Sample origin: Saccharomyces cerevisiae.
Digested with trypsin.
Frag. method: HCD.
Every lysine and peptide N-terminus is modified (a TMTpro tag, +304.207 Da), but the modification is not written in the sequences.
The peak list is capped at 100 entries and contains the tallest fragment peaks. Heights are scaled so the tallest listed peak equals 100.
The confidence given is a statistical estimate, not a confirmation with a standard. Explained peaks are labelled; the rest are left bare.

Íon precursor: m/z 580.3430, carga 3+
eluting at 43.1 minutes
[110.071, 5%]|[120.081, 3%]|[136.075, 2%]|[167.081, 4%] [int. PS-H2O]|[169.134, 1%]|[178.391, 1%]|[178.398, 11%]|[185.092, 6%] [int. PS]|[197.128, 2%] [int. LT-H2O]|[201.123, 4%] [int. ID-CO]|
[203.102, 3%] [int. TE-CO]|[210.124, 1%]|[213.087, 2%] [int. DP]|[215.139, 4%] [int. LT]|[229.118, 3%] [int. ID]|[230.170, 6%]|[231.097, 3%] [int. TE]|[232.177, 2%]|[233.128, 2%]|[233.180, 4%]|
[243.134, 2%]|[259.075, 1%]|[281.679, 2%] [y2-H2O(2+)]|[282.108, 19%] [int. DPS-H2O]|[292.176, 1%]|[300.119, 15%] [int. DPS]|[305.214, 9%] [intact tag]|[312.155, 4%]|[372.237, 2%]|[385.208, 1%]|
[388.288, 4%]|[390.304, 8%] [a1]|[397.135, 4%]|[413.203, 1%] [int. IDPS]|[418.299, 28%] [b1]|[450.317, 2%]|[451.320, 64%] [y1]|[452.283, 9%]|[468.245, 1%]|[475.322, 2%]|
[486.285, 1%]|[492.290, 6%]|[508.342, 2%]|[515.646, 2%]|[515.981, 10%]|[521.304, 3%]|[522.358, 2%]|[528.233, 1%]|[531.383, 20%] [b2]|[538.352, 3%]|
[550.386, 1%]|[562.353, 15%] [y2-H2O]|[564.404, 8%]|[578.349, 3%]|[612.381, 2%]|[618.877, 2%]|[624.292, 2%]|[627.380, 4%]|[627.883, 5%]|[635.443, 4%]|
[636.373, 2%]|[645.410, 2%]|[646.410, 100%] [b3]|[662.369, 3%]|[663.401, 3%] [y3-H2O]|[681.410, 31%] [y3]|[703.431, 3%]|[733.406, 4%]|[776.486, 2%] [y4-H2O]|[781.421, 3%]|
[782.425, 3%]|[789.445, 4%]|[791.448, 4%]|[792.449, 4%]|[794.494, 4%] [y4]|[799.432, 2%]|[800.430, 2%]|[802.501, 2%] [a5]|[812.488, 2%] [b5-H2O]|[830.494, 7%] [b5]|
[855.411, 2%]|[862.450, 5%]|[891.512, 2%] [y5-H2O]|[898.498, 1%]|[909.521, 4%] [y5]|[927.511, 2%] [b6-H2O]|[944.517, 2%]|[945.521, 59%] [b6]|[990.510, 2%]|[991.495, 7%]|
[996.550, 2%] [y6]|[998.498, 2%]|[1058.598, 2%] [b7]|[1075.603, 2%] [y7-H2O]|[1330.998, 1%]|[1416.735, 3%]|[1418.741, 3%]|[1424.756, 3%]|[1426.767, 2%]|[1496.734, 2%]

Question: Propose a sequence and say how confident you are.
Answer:
- IIDPSDLTEK - 0.99

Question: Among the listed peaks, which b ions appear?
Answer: b1, b2, b3, b5, b6 and b7.

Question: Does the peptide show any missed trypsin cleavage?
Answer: The peptide contains none.